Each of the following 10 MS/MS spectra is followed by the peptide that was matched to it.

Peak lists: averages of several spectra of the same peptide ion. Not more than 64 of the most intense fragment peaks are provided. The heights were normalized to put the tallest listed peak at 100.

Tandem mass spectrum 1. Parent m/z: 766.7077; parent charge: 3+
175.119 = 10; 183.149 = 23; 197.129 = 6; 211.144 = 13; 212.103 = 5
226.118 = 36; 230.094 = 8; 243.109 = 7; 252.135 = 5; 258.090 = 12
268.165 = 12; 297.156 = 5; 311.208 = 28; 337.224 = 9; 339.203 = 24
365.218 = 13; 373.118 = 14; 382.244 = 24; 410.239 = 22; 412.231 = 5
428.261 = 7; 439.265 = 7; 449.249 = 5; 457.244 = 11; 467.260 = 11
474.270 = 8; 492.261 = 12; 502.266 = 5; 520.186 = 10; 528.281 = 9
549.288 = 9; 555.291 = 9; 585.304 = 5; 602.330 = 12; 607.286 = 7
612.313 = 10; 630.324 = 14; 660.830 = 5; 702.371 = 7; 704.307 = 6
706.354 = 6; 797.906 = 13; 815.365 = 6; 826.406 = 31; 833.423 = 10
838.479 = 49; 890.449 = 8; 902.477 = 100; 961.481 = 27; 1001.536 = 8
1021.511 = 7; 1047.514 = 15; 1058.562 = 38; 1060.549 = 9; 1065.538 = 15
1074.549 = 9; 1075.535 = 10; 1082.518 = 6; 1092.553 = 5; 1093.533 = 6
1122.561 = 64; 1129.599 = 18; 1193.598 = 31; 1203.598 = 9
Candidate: PC(cam)DFIAPAITHNPLSDHHQK
Probability: 0.90
Mods: carbamidomethylation on C2; Molecular formula: C101H152N30O30S; Protein: Glucose-6-phosphate isomerase (pgi, P0A6T1)
Explained peaks: 412.23 y3 | 549.29 y4 | 961.48 y8 | 1075.54 y9 | 797.91 y14++ | 833.42 y15++ | 258.09 b2 | 373.12 b3 | 520.19 b4 | 704.31 b6 | 230.09 a2

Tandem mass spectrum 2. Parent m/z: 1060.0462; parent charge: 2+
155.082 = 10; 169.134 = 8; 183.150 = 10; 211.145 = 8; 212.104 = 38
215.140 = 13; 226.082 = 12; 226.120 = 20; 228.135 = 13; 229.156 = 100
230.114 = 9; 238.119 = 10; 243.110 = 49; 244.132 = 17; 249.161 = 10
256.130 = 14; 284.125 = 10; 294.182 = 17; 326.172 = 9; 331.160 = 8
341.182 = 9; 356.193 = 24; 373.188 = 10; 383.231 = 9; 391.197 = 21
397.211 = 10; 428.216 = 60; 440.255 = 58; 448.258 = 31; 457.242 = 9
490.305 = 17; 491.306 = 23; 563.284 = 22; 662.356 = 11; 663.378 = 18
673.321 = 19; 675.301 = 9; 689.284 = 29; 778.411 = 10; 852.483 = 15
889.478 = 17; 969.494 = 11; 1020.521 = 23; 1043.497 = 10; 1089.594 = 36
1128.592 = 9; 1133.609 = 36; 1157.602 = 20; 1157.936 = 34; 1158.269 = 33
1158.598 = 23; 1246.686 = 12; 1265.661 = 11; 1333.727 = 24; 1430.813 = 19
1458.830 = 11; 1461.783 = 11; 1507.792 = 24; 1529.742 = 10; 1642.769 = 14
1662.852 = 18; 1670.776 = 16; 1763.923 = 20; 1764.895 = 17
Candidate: NQLTSNQSILMNLVDGPFK
Probability: 0.99
Mods: none; Molecular formula: C92H151N25O30S; Protein: Ribosome association toxin RatA (ratA, P0AGL5)
Explained peaks: 294.18 y2 | 448.26 y4 | 563.28 y5 | 662.36 y6 | 889.48 y8 | 1020.52 y9 | 1133.61 y10 | 1246.69 y11 | 1333.73 y12 | 1461.78 y13 | 1662.85 y15 | 1763.92 y16 | 243.11 b2 | 356.19 b3 | 457.24 b4 | 226.08 b2-NH3

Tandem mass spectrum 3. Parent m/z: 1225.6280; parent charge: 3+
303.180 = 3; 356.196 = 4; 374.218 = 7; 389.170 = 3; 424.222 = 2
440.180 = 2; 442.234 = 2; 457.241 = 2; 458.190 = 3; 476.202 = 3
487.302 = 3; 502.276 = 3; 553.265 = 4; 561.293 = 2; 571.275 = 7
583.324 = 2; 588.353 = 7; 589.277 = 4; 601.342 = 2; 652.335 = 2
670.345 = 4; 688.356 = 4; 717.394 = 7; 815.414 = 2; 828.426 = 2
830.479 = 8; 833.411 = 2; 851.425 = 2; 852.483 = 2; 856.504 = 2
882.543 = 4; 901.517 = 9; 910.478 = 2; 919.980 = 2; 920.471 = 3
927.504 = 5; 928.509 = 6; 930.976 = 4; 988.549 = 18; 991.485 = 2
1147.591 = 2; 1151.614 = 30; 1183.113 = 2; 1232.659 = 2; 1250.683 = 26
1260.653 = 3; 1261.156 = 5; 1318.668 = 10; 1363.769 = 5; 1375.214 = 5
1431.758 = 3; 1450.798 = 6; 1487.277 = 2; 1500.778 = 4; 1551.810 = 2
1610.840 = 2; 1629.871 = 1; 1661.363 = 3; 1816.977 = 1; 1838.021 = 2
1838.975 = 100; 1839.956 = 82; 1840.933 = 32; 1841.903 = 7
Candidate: NQLTTQQLIN(deam)GVAGTDFMLKGETDELAALVAQQR
Probability: 0.90
Mods: deamidation on N10; Molecular formula: C157H260N44O55S; Protein: Periplasmic chaperone PpiD (ppiD, P0ADY1)
Explained peaks: 303.18 y2 | 502.28 y4 | 601.34 y5 | 856.50 y8 | 1500.78 y14 | 1260.65 y24++ | 356.20 b3 | 457.24 b4 | 927.50 b8 | 1610.84 y15-H2O | 910.48 b8-NH3 | 1261.16 y24++ M+1

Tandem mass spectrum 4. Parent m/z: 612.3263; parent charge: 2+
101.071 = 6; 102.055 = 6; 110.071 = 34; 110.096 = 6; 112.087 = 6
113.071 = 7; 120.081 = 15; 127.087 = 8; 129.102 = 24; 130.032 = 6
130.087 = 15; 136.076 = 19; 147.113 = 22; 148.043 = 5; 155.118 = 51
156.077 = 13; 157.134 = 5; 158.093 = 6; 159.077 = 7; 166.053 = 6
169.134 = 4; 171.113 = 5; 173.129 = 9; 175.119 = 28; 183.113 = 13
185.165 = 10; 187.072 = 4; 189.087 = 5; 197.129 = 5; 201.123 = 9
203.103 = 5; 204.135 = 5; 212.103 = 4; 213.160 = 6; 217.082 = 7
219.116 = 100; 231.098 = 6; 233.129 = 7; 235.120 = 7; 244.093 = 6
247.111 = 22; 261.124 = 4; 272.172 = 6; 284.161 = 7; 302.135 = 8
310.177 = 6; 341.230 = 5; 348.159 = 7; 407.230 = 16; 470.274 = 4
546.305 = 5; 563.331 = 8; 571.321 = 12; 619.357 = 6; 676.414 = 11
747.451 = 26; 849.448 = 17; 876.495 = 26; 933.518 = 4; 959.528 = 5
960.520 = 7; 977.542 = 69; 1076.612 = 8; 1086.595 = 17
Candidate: M(ox)VTEALRPYK
Probability: 0.99
Mods: oxidation on M1; Molecular formula: C54H90N14O16S; Protein: Glucose-6-phosphate isomerase (pgi, P0A6T1)
Explained peaks: 147.11 y1 | 310.18 y2 | 407.23 y3 | 563.33 y4 | 676.41 y5 | 747.45 y6 | 876.50 y7 | 977.54 y8 | 1076.61 y9 | 247.11 b2 | 348.16 b3 | 129.10 y1-H2O | 130.09 y1-NH3 | 546.31 y4-NH3 | 959.53 y8-H2O | 960.52 y8-NH3 | 183.11 b2-CH4SO | 284.16 b3-CH4SO | 219.12 a2 | 173.13 internal VT-CO | 201.12 internal VT | 203.10 internal TE-CO | 231.10 internal TE | 233.13 internal PY-CO | 261.12 internal PY | 302.14 internal TEA | 341.23 internal ALR | 470.27 internal EALR | 102.06 immonium E | 112.09 immonium R-NH3 | 136.08 immonium Y

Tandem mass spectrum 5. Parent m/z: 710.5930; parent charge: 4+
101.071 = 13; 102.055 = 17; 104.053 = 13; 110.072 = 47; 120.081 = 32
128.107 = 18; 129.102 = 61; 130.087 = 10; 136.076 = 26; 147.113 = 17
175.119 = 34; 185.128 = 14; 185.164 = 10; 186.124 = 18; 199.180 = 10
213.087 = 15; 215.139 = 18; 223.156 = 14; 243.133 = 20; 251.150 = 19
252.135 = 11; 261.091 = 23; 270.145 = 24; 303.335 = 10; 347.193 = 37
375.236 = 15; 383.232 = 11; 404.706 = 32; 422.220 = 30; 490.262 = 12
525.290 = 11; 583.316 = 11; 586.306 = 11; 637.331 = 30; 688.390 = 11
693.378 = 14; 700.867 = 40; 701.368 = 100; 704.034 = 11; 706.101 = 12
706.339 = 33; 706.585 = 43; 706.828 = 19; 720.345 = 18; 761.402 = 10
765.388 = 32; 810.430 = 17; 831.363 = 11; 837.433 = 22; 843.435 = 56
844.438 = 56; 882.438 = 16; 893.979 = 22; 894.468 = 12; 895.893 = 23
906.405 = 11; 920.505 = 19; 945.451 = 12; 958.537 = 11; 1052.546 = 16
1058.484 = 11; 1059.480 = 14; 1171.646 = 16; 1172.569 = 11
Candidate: MRFGIDMNTDHTLEEVGKQFDVTR
Probability: 0.90
Mods: none; Molecular formula: C121H191N35O40S2
Explained peaks: 175.12 y1 | 375.24 y3 | 490.26 y4 | 637.33 y5 | 765.39 y6 | 525.29 y9++ | 761.40 y13++ | 720.35 b6 | 831.36 b14++ | 895.89 b15++ | 706.34 parent-NH3++++ | 101.07 immonium Q | 102.06 immonium E | 104.05 immonium M | 110.07 immonium H | 120.08 immonium F | 706.59 parent-NH3++++ M+1 | 706.83 parent-NH3++++ M+2

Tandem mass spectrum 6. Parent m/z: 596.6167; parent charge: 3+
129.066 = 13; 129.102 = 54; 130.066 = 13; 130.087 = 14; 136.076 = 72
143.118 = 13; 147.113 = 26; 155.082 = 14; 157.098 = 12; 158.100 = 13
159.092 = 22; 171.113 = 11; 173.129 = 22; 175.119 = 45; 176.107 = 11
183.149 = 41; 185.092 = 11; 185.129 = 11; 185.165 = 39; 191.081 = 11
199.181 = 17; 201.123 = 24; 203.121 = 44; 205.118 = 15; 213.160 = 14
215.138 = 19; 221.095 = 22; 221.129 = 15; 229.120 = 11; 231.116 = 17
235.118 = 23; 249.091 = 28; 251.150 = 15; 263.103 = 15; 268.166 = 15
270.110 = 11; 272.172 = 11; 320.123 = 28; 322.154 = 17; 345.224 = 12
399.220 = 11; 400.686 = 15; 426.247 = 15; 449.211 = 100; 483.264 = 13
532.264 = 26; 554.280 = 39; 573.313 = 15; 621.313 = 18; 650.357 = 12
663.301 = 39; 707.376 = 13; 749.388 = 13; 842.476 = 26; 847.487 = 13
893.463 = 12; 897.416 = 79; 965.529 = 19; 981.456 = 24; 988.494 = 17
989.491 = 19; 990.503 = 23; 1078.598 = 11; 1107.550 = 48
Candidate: M(ox)TDFGLPLPHMGWNR
Probability: 0.99
Mods: oxidation on M1; Molecular formula: C80H118N22O21S2; Protein: Imidazole glycerol phosphate synthase subunit HisH (hisH, P60595)
Explained peaks: 175.12 y1 | 532.26 y4 | 663.30 y5 | 400.69 y6++ | 897.42 y7 | 449.21 y7++ | 1107.55 y9 | 554.28 y9++ | 249.09 b2 | 185.09 b2-CH4SO | 221.10 a2 | 268.17 internal GLP | 320.12 internal DFG | 159.09 immonium W

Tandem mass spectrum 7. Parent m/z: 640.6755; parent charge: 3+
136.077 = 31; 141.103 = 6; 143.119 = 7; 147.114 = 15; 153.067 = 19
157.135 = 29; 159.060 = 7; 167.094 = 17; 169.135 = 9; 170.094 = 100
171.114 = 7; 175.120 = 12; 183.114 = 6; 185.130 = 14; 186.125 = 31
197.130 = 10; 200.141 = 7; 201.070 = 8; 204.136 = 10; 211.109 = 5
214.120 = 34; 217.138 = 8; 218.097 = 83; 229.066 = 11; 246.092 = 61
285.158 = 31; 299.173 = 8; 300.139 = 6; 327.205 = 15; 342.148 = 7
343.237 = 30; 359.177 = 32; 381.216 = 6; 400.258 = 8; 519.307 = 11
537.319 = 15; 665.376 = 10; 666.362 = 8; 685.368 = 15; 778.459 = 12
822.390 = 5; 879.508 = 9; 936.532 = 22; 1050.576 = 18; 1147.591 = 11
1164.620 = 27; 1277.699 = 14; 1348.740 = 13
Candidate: NMINVALNNGTLQHPVKG
Probability: 0.99
Mods: none; Molecular formula: C82H138N26O25S; Protein: Small ribosomal subunit protein uS5 (rpsE, P0A7W1)
Explained peaks: 204.14 y2 | 400.26 y4 | 537.32 y5 | 665.38 y6 | 778.46 y7 | 879.51 y8 | 936.53 y9 | 1050.58 y10 | 1164.62 y11 | 1277.70 y12 | 1348.74 y13 | 246.09 b2 | 359.18 b3 | 186.13 y2-H2O | 1147.59 y11-NH3 | 666.36 y13-NH3++ | 229.07 b2-NH3 | 342.15 b3-NH3 | 218.10 a2 | 143.12 internal VA-CO | 157.14 internal AL-CO | 169.14 internal PV-CO | 171.11 internal VA | 185.13 internal AL | 197.13 internal PV | 214.12 internal NV | 285.16 internal NVA | 299.17 internal ALN | 327.21 internal INV

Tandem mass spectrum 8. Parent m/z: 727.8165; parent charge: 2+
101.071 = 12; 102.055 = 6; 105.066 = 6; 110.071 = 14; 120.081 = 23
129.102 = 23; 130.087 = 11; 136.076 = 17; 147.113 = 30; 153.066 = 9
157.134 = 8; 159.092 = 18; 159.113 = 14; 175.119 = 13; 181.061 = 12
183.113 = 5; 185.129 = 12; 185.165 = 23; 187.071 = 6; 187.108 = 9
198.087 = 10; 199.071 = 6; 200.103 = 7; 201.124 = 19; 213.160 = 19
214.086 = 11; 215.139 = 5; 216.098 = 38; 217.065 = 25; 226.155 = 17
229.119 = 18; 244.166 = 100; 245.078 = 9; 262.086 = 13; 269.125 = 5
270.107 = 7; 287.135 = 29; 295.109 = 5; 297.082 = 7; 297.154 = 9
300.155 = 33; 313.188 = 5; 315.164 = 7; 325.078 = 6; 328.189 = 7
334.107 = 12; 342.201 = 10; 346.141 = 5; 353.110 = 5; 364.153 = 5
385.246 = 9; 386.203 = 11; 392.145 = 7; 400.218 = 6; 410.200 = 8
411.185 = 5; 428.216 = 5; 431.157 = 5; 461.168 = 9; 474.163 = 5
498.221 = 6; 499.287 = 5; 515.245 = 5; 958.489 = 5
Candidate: M(ox)NN(deam)GWDEFSIPK
Probability: 0.90
Mods: oxidation on M1 and deamidation on N3; Molecular formula: C64H91N15O22S; Protein: Class B acid phosphatase (aphA, P0AE22)
Explained peaks: 147.11 y1 | 244.17 y2 | 262.09 b2 | 129.10 y1-H2O | 130.09 y1-NH3 | 226.16 y2-H2O | 198.09 b2-CH4SO | 346.14 internal EFS-H2O | 364.15 internal EFS | 392.15 internal DEF | 431.16 internal WDE | 474.16 internal N(deam)GWD | 102.06 immonium E | 120.08 immonium F | 159.09 immonium W

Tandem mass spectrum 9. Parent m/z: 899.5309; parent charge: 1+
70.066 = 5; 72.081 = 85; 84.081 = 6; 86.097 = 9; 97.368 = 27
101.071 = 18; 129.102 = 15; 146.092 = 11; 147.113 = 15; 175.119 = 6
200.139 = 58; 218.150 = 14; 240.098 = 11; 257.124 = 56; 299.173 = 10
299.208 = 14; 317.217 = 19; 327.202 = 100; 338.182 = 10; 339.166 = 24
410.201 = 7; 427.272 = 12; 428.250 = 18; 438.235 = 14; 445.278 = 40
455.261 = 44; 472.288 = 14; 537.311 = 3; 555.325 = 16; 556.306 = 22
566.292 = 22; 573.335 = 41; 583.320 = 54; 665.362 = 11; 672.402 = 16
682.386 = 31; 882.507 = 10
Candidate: NLVQQVAK
Probability: 0.99
Mods: none; Molecular formula: C39H70N12O12; Protein: Malate dehydrogenase (mdh, P61889)
Explained peaks: 147.11 y1 | 218.15 y2 | 317.22 y3 | 445.28 y4 | 573.34 y5 | 672.40 y6 | 327.20 b3 | 455.26 b4 | 583.32 b5 | 682.39 b6 | 129.10 y1-H2O | 427.27 y4-H2O | 428.25 y4-NH3 | 556.31 y5-NH3 | 438.24 b4-NH3 | 566.29 b5-NH3 | 665.36 b6-NH3 | 200.14 a2 | 299.21 a3 | 555.33 a5 | 882.51 parent-NH3 | 257.12 internal QQ | 299.17 internal QVA | 72.08 immonium V | 84.08 immonium K-NH3 | 86.10 immonium L/I | 101.07 immonium Q

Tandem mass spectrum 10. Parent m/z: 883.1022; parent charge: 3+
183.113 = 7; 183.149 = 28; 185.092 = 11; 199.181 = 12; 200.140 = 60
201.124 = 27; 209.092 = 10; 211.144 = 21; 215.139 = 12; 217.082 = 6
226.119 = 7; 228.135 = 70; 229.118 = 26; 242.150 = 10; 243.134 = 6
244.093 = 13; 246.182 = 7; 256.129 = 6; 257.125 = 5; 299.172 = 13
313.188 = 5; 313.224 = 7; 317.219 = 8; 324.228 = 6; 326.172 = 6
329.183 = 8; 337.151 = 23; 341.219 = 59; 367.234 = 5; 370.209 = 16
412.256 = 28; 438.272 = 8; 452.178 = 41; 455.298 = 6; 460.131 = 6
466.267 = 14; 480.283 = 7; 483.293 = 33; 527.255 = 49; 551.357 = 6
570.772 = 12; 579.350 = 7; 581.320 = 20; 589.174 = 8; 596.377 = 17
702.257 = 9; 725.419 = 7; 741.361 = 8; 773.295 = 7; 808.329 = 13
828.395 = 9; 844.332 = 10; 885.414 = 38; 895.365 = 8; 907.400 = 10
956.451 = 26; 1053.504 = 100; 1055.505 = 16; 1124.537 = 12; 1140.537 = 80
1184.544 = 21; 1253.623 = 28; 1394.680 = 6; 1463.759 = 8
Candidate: NLIAALEDNDDPIISPAGSC(cam)TYAVK
Probability: 0.99
Mods: carbamidomethylation on C20; Molecular formula: C114H183N29O41S; Protein: Uncharacterized protein YkgE (ykgE, P77252)
Explained peaks: 246.18 y2 | 317.22 y3 | 480.28 y4 | 741.36 y6 | 828.40 y7 | 885.41 y8 | 956.45 y9 | 1053.50 y10 | 527.26 y10++ | 1140.54 y11 | 570.77 y11++ | 1253.62 y12 | 1463.76 y14 | 228.14 b2 | 341.22 b3 | 412.26 b4 | 483.29 b5 | 596.38 b6 | 725.42 b7 | 1184.54 b11 | 1394.68 b13 | 466.27 b5-NH3 | 579.35 b6-NH3 | 200.14 a2 | 313.22 a3 | 455.30 a5 | 183.11 internal IS-H2O | 183.15 internal PI-CO | 185.09 internal SP | 201.12 internal IS | 211.14 internal PI | 215.14 internal LE-CO | 226.12 internal PAG | 243.13 internal LE | 256.13 internal SPA | 324.23 internal PII | 326.17 internal DPI | 460.13 internal DNDD

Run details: The analysed material came from Escherichia coli. The technique used to fragment the peptides was HCD.